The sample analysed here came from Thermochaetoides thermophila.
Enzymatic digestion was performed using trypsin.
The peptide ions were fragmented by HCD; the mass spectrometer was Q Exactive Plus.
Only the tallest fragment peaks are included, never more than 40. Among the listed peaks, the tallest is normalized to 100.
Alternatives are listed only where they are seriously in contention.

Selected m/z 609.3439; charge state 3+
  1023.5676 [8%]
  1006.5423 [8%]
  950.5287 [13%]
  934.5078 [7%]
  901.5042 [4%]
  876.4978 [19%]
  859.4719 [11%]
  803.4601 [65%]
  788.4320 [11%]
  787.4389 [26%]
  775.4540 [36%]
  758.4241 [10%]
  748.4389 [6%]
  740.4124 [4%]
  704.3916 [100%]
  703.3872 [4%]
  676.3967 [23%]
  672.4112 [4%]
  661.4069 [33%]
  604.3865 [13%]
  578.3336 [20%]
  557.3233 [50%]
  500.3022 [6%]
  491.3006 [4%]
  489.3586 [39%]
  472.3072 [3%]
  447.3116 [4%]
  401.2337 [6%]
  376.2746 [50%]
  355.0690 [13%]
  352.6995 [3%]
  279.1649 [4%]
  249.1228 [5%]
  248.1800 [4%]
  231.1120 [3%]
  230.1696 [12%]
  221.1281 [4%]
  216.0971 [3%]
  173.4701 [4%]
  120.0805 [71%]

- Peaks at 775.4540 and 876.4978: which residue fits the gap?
  The observed gap, 101.0438, agrees with the residue mass of threonine (T), 101.0477.

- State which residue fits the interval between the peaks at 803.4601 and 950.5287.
  A gap of 147.0686 fits phenylalanine (F), residue mass 147.0684.

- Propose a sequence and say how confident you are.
  [+229.1629]-GNVGFVFTNGDLK[+229.1629] (99%)

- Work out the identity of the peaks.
  704.39 → b5
120.08 → imm(F)
803.46 → b6
376.27 → y1
557.32 → b4
489.36 → y2
775.45 → y5
661.41 → y4
676.40 → a5
876.50 → y6
950.53 → b7
604.39 → y3
230.17 → intact tag
859.47 → y6-17
758.42 → y5-17
1006.54 → y7-17
1023.57 → y7
500.30 → b3
401.23 → b2
249.12 → int FT
221.13 → int FT-28
472.31 → a3
216.10 → int TN
231.11 → int FT-18

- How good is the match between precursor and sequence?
  That is an error of -2.2 ppm, since the calculated m/z is 609.3453.